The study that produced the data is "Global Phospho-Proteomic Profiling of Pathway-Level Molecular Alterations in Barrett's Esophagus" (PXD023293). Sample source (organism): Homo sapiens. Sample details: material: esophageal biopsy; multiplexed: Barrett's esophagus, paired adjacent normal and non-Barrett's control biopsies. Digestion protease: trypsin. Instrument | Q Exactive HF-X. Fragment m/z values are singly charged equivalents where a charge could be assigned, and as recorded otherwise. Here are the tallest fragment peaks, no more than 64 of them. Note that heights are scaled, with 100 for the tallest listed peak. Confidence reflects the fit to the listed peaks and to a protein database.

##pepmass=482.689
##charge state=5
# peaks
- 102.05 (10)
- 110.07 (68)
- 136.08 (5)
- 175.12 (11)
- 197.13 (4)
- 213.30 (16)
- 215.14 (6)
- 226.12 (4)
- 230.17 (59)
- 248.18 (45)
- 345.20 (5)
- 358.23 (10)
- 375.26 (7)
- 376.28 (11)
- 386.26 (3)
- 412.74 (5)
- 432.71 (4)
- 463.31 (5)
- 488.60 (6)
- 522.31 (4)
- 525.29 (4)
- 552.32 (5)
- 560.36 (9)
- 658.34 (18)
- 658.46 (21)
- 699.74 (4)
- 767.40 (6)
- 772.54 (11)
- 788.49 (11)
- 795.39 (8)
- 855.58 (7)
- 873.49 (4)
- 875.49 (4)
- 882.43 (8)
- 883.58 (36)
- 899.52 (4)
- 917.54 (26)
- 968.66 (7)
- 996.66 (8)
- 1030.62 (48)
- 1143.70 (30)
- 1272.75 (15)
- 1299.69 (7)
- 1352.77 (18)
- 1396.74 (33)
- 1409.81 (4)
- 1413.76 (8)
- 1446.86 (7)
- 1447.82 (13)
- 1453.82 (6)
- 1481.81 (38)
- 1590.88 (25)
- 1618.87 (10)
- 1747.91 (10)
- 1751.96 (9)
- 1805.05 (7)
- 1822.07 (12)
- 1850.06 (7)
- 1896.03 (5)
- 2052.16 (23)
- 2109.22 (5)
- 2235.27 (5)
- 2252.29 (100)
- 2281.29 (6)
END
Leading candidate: [+229.1629]-AK[+229.1629]PQIPAERDREPSK[+229.1629]
Match confidence: 0.99
Modified residues: a TMT 6/10/11-plex tag on the N-terminus, a TMT 6/10/11-plex tag on K2 and a TMT 6/10/11-plex tag on K15 | Formula: C97[13C]12H184N27[15N]3O30 | Theoretical neutral mass: 2408.4108 Da | Share of listed intensity explained: 27% | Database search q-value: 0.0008 | Source protein: Ubiquitin carboxyl-terminal hydrolase 8 (USP8, P40818) | Protein's organism: Homo sapiens | Neutral mass: 2408.409 Da
Assigned peaks: 376.28 y1 | 463.31 y2 | 560.36 y3 | 1413.76 y10 | 1751.96 y13 | 2109.22 y14 | 658.46 b2 | 883.58 b4 | 996.66 b5 | 522.31 b10^3+ | 1850.06 b12 | 1299.69 y9-17 | 1396.74 y10-17 | 855.58 a4 | 968.66 a5 | 1822.07 a12 | 102.05 immonium E | 230.17 cleaved tag